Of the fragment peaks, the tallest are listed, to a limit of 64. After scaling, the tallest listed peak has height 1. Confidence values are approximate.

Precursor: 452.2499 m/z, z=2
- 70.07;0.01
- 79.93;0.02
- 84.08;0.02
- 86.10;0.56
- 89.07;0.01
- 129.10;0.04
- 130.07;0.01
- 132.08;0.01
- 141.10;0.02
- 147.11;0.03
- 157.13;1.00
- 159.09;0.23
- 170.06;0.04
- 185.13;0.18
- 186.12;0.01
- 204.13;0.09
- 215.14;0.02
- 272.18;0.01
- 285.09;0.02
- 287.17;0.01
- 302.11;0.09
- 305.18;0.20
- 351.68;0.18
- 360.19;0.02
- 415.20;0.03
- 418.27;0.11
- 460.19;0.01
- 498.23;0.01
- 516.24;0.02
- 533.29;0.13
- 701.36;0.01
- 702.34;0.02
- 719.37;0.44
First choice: AIWDITGK
Estimated confidence: very high, 99%
Other candidates: none close
Chemical formula: C42H66N10O12
Mass error: -1.0 ppm
Intensity explained: 95%
Backbone bonds with an ion: 6 of 7
Protein: Crotonyl-CoA reductase (Pden_3873, A1B8U5)
Stretches of unproven order: A1-I2
Peak labels:
- 70.07;0.01 (unknown)
- 79.93;0.02 (unknown)
- 84.08;0.02 (Imm-K-NH3)
- 86.10;0.56 (Imm-L/I)
- 89.07;0.01 (unknown)
- 129.10;0.04 (y1-H2O)
- 130.07;0.01 (unknown)
- 132.08;0.01 (unknown)
- 141.10;0.02 (unknown)
- 147.11;0.03 (y1)
- 157.13;1.00 (a2)
- 159.09;0.23 (Imm-W)
- 170.06;0.04 (unknown)
- 185.13;0.18 (b2)
- 186.12;0.01 (y2-H2O)
- 204.13;0.09 (y2)
- 215.14;0.02 (internal-IT)
- 272.18;0.01 (unknown)
- 285.09;0.02 (unknown)
- 287.17;0.01 (y3-H2O)
- 302.11;0.09 (internal-WD)
- 305.18;0.20 (y3)
- 351.68;0.18 (y6-NH3++)
- 360.19;0.02 (y6++)
- 415.20;0.03 (internal-IWD)
- 418.27;0.11 (y4)
- 460.19;0.01 (unknown)
- 498.23;0.01 (unknown)
- 516.24;0.02 (internal-WDIT)
- 533.29;0.13 (y5)
- 701.36;0.01 (y6-H2O)
- 702.34;0.02 (y6-NH3)
- 719.37;0.44 (y6)

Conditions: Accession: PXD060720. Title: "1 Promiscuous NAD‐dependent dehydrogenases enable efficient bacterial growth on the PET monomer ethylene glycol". The analysed material came from Paracoccus denitrificans SD1. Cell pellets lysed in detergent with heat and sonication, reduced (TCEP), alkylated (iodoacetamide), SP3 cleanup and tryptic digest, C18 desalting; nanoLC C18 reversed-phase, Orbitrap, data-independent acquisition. Recorded for this sample: material: cells. Protease for the digest: trypsin. Run on Orbitrap Exploris 480, fragmented with HCD.